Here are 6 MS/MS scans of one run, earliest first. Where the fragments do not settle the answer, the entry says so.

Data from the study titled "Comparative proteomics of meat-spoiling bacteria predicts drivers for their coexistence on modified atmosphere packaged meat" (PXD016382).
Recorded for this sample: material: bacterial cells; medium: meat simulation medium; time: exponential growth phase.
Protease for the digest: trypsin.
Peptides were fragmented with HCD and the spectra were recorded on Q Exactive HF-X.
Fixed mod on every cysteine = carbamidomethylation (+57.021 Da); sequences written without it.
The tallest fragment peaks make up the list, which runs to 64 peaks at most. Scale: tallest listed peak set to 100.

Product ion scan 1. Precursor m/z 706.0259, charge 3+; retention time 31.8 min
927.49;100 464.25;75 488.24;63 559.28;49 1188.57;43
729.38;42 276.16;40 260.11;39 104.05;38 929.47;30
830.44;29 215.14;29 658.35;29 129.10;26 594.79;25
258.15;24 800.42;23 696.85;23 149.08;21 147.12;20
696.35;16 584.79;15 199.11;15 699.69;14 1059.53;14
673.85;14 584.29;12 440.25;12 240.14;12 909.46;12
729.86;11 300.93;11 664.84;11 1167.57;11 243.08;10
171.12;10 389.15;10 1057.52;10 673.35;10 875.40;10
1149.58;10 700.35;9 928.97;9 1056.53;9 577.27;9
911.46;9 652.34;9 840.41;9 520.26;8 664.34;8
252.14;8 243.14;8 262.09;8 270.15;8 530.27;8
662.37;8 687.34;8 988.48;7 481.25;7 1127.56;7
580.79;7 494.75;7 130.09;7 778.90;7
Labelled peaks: y1 +K at 147.12; y2 +E at 276.16; y4 +PD at 488.24; y5 +A at 559.28; y6 +V at 658.35; y7 +A at 729.38; y8 +T at 830.44; y9 +P at 927.49; y9++ at 464.25; y10 +E at 1056.53; y11 +A at 1127.56; b2 +MQ at 260.11; b3 +E at 389.15; b7 at 875.40; b8 +L at 988.48; b8++ at 494.75; b9 +A at 1059.53; b9++ at 530.27; b10 +E at 1188.57; b10++ at 594.79; b14++ at 778.90; y1-H2O at 129.10; y1-NH3 at 130.09; y2-H2O at 258.15; y10-NH3++ at 520.26; b2-NH3 at 243.08; b17-H2O++ at 911.46; precursor-H2O+++ at 699.69; internal AV at 171.12; internal PT at 199.11; internal PTA-H2O at 252.14; internal PTA at 270.15; internal PTAVA at 440.25; imm(M) at 104.05
Sequences that fit:
- MQEKDKDLAEPTAVAPDEK isolated at M+1 (confident, 99%)
Molecular formula: C89H147N23O34S
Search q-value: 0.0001
Source protein: ATP-dependent helicase/nuclease subunit A (addA, A0AAW8RAB4)
Residues: 791-809
Taxon: Carnobacterium divergens

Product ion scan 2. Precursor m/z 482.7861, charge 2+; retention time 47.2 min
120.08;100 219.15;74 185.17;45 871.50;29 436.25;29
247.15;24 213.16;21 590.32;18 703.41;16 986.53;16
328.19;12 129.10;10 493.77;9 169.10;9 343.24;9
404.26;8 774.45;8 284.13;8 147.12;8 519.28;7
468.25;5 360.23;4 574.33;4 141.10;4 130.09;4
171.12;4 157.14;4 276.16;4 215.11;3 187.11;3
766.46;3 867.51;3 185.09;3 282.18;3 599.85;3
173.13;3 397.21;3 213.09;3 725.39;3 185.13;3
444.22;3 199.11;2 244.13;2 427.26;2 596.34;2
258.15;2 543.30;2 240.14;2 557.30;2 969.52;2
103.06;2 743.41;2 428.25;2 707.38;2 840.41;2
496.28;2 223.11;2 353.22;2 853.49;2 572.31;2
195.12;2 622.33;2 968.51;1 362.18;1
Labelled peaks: y1 +K at 147.12; y3 +PV at 343.24; y6 +YFI at 766.46; y7 +T at 867.51; b2 +PT at 199.11; b3 +Y at 362.18; b5 +FI at 622.33; y1-H2O at 129.10; y1-NH3 at 130.09; a2 at 171.12; imm(F) at 120.08
Sequences that fit:
- PTYFIPVK (tentative, 50%)

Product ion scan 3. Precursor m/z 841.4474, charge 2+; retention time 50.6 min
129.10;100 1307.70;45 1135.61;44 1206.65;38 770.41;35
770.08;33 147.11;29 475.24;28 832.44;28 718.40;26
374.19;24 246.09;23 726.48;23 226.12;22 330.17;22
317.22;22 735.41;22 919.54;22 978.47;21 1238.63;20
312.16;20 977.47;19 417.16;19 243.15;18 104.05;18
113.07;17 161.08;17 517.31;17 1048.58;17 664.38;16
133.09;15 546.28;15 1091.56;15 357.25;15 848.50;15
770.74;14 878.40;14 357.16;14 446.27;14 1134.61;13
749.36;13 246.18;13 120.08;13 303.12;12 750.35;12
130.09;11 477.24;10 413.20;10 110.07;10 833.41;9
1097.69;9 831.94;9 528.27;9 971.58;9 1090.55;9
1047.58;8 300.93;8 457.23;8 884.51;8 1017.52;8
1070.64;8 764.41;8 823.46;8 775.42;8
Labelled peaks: y1 +K at 147.11; y2 +V at 246.18; y3 +A at 317.22; y4 +E at 446.27; y5 +A at 517.31; y6 +F at 664.38; y7 +A at 735.41; y8 +L at 848.50; y9 +A at 919.54; y10 +E at 1048.58; y11 +S at 1135.61; y12 +A at 1206.65; y13 +T at 1307.70; y14++ +K at 718.40; y15++ +N at 775.42; b2 +MN at 246.09; b3 +K at 374.19; b4 +T at 475.24; b5 +A at 546.28; b10 at 1017.52; y1-H2O at 129.10; y1-NH3 at 130.09; b3-NH3 at 357.16; b4-H2O at 457.23; b5-H2O at 528.27; precursor-H2O++ at 831.94; precursor-NH3++ at 832.44; internal NK at 243.15; imm(M) at 104.05; imm(F) at 120.08
Sequences that fit:
- MNKTASEALAFAEAVK isolated at M+1 (confident, 99%)
Molecular formula: C73H121N19O24S
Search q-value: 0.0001
Source protein: Triosephosphate isomerase (tpiA, A0A2R7ZY68)
Residues: 12-27
Taxon: Carnobacterium divergens

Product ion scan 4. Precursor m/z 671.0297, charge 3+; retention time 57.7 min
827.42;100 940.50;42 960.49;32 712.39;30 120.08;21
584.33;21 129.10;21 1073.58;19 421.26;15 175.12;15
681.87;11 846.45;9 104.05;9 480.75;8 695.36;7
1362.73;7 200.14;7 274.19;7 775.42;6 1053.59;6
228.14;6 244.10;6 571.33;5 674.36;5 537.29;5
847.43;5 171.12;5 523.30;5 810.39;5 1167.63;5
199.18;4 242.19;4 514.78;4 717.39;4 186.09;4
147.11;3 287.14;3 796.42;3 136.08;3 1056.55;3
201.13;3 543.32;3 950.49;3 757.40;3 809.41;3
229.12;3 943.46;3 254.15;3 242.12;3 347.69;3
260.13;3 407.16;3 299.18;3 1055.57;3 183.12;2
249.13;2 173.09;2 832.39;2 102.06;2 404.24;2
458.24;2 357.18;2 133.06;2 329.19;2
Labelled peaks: y1 +K at 147.11; y11 at 1362.73; y11++ at 681.87; y12++ +A at 717.39; y14++ +SA at 796.42; b2 +IG at 171.12; y1-H2O at 129.10; imm(E) at 102.06; imm(F) at 120.08
Sequences that fit:
- IGFTSAAPFTELEEKLEK isolated at M+1 (fairly confident, 90%)
Molecular formula: C92H144N20O30
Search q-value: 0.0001
Source protein: tRNA epoxyqueuosine(34) reductase QueG (queG, A0A7Z8CY23)
Residues: 31-48
Taxon: Carnobacterium divergens

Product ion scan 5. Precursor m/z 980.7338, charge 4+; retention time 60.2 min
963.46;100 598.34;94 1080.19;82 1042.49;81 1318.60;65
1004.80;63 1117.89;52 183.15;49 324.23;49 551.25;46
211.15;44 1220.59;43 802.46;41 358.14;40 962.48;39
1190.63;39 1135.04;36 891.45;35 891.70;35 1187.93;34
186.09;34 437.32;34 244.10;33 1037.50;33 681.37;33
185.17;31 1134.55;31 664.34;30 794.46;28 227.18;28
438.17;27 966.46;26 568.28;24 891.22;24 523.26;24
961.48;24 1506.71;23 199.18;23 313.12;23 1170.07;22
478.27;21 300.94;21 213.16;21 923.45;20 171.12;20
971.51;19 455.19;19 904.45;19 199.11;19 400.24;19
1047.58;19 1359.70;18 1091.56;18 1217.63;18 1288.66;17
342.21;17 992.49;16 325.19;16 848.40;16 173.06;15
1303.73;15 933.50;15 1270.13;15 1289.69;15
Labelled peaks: y7 at 963.46; y10 +PEE at 1318.60; y16++ at 966.46; y18++ +AA at 1037.50; y20++ +GH at 1134.55; y21++ +A at 1170.07; y22++ +T at 1220.59; y23++ +V at 1270.13; y27++ at 1506.71; y27+++ at 1004.80; y28+++ +I at 1042.49; y29+++ +L at 1080.19; y30+++ +L at 1117.89; y32+++ +PI at 1187.93; b2 +GD at 173.06; b3 +A at 244.10; b4 +N at 358.14; b5 +P at 455.19; b6 +I at 568.28; b7 +L at 681.37; b8 +L at 794.46; b18++ at 923.45; b5-NH3 at 438.17; b6-NH3 at 551.25; b7-NH3 at 664.34; internal PI-CO at 183.15; internal AN at 186.09; internal IL-CO at 199.18; internal PI at 211.15; internal IL at 227.18; internal PIL at 324.23; internal NPI at 325.19; internal LID at 342.21; internal SVGR at 400.24; internal PILL at 437.32
Sequences that fit:
- GDANPILLIDENDVTAGHAASVGRVDPEEMYYLMSR isolated at M+1 (leaning, 80%)
- GDANPILLIDEN[+0.9840]DVTAGHAASVGRVDPEEMYYLMSR (doubtful, 5%)

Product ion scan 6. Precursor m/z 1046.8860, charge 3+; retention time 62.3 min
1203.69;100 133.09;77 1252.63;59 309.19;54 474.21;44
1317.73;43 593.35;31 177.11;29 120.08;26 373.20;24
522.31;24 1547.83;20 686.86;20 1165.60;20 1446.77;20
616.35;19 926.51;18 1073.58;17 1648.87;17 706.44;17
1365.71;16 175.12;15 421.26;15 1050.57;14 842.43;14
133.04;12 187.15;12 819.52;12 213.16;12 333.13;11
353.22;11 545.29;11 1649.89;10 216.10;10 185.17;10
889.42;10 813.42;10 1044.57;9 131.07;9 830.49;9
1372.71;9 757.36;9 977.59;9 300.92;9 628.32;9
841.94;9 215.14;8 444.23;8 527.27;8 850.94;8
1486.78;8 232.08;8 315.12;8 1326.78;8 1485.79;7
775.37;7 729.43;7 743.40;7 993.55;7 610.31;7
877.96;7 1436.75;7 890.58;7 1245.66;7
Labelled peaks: y1 +R at 175.12; y5 at 616.35; y6 +I at 729.43; y7 +T at 830.49; y8 +Y at 993.55; y9 +G at 1050.57; y10 +N[+0.9840] at 1165.60; y11 +S at 1252.63; y12 +I at 1365.71; y13 +A at 1436.75; b7 at 813.42; b8 +L at 926.51; b9 +F at 1073.58; b12 +GNQ at 1372.71; b12++ at 686.86; b13 +I at 1485.79; b13++ at 743.40; b15++ +NT at 850.94; b15-H2O++ at 841.94; b15-NH3++ at 842.43; imm(F) at 120.08
Sequences that fit:
- RLAELDDLFGNQINTAISN[+0.9840]GYTIAQELR isolated at M+2 (fairly confident, 90%)
Molecular formula: C136H218N38O47
Source protein: Alanine dehydrogenase (ald, A0AAW8RA40)
Residues: 202-229
Taxon: Carnobacterium divergens